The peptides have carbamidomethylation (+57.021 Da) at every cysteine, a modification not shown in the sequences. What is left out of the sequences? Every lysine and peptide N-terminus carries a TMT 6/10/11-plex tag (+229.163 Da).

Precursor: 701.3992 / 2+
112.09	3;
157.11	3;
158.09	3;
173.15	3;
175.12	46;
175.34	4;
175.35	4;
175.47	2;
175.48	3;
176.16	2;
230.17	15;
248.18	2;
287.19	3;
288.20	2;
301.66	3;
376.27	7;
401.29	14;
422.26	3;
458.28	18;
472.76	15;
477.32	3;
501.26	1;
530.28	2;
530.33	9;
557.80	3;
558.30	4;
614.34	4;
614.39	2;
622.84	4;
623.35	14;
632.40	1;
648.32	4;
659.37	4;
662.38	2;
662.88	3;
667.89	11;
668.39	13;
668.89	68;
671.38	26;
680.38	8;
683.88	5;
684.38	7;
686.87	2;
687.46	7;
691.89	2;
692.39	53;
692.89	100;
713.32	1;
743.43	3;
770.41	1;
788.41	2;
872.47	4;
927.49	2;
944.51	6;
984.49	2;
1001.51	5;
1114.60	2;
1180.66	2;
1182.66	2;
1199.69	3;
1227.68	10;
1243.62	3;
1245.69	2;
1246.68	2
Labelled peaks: 175.12: y1 | 288.20: y2 | 401.29: y3 | 530.33: y4 | 659.37: y5 | 788.41: y6 | 944.51: y7 | 472.76: y7++ | 530.28: y8++ | 458.28: b2 | 614.39: b3 | 743.43: b4 | 872.47: b5 | 1001.51: b6 | 501.26: b6++ | 1114.60: b7 | 557.80: b7++ | 1227.68: b8 | 614.34: b8++ | 157.11: y1-H2O | 158.09: y1-NH3 | 770.41: y6-H2O | 927.49: y7-NH3 | 984.49: b6-NH3 | 1199.69: a8 | 692.39: p-H2O++ | 692.89: p-NH3++ | 112.09: R-NH3 immonium | 230.17: intact tag
Top candidate: IDREEELLR - firm
Modified residues: only the fixed ones
Monoisotopic mass: 1400.7826 Da
Precursor mass error: +0.9 ppm
Explained intensity: 60%
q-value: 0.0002
Observed mass: 1400.784 Da

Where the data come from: The analysed material came from Oceanidesulfovibrio marinus. Sample details: run type: fraction series; strain: CS1; material: cells. Digested with trypsin. Spectra were recorded on Q Exactive Plus using HCD fragmentation.